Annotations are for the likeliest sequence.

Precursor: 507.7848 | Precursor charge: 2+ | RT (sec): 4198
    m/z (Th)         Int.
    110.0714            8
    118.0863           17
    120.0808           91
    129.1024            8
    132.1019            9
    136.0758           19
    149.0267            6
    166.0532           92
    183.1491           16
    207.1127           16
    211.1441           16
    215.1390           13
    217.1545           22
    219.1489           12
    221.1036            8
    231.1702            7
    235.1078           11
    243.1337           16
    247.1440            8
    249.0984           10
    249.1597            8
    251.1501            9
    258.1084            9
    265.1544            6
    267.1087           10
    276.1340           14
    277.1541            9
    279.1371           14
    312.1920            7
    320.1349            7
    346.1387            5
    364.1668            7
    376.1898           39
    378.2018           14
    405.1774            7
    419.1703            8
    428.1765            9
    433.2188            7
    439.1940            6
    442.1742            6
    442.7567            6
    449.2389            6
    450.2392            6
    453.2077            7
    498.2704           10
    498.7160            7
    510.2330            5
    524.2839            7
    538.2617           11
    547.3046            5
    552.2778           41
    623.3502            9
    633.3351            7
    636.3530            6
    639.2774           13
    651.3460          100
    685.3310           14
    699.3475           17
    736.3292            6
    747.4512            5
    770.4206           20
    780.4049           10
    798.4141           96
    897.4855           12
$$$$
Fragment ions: 651.35 is b6; 798.41 is b7; 120.08 is immonium F; 552.28 is b5; 217.15 is y2; 770.42 is a7; 118.09 is y1; 219.15 is int(VF-CO); 897.49 is b8; 780.40 is b7-H2O; 251.15 is b2; 623.35 is a6; 110.07 is immonium H; 247.14 is int(VF); 524.28 is a5; 633.34 is b6-H2O; 453.21 is b4; 439.19 is int(HSDV)
Sequence: IHSDVVFVV (very high)
Modifications: none
Theoretical neutral mass: 1013.5546 Da
Matched intensity: 47%
Cleavages seen: 6 of 8
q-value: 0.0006
From protein: Ankyrin repeat and BTB/POZ domain-containing protein 1 (ABTB1, Q969K4)
Precursor neutral mass: 1013.555 Da

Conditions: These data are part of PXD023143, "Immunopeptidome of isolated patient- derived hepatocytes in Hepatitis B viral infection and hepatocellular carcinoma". Sample organism: Homo sapiens. No protease digestion was performed before the peptides were measured. Fragmentation was carried out by HCD, with Orbitrap Fusion Lumos as the instrument.